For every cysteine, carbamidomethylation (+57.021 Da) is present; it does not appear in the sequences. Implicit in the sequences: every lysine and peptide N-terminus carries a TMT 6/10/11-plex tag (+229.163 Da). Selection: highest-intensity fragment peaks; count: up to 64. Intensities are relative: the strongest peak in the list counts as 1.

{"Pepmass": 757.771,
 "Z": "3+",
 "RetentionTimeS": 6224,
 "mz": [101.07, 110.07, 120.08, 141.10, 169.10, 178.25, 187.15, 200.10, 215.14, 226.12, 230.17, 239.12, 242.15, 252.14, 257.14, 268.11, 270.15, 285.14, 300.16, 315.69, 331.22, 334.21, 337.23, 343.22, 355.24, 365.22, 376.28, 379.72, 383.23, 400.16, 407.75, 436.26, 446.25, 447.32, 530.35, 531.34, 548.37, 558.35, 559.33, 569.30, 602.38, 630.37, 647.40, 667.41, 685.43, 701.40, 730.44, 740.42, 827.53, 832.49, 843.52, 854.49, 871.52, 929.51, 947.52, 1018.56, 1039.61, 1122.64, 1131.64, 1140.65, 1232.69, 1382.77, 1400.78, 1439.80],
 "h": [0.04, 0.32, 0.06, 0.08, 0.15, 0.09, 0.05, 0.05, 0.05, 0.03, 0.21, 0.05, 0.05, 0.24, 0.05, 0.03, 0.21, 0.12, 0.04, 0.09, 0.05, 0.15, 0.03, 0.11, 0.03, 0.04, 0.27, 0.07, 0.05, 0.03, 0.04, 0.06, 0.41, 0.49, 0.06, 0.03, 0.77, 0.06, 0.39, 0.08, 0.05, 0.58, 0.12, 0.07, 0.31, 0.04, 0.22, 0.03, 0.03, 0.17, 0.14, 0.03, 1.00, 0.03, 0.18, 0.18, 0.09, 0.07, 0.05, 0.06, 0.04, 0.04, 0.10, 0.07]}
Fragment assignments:
| m/z | ion |
|---|---|
| 376.28 | y1 |
| 447.32 | y2 |
| 548.37 | y3 |
| 685.43 | y4 |
| 343.22 | y4 2+ |
| 832.49 | y5 |
| 947.52 | y6 |
| 1018.56 | y7 |
| 1131.64 | y8 |
| 1232.69 | y9 |
| 1400.78 | y11 |
| 331.22 | b1 |
| 446.25 | b2 |
| 559.33 | b3 |
| 630.37 | b4 |
| 871.52 | b6 |
| 1039.61 | b8 |
| 1140.65 | b9 |
| 1439.80 | b12 |
| 530.35 | y3-H2O |
| 667.41 | y4-H2O |
| 334.21 | y4-H2O 2+ |
| 407.75 | y5-H2O 2+ |
| 929.51 | y6-H2O |
| 1382.77 | y11-H2O |
| 740.42 | b5-H2O |
| 854.49 | b6-NH3 |
| 1122.64 | b9-H2O |
| 531.34 | a3 |
| 602.38 | a4 |
| 843.52 | a6 |
| 141.10 | internal PA-CO |
| 169.10 | internal PA |
| 187.15 | internal TL-CO |
| 200.10 | internal AQ |
| 215.14 | internal TL |
| 239.12 | internal HT |
| 242.15 | internal QL |
| 252.14 | internal PAT-H2O |
| 257.14 | internal FH-CO |
| 270.15 | internal PAT |
| 285.14 | internal FH |
| 300.16 | internal DLA |
| 383.23 | internal LPAT |
| 400.16 | internal DFH |
| 569.30 | internal PATLAD |
| 101.07 | immonium Q |
| 110.07 | immonium H |
| 120.08 | immonium F |
| 230.17 | tag ion |
Peptide call: TDLAQLPATLADFHTAK, very high, 99%
Modified residues: only the fixed ones | Elemental formula: C97[13C]8H169N23[15N]2O30 | Theoretical neutral mass: 2270.2676 Da | Bonds covered: 14 of 16 | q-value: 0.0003 | Protein's organism: Desulfitobacterium hafniense | Order not fixed by the main ion series: Q5-L6, P7-A8

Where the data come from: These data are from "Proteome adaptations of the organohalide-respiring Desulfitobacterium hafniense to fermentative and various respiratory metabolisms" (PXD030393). The sample analysed here came from Desulfitobacterium hafniense DCB-2. The sample: strain: DCB-2; material: cells; extract: OFF-Gel peptide fraction; fraction: 05. The proteins had been digested by trypsin. The instrument in this experiment was Orbitrap Fusion Lumos; ions were fragmented by HCD.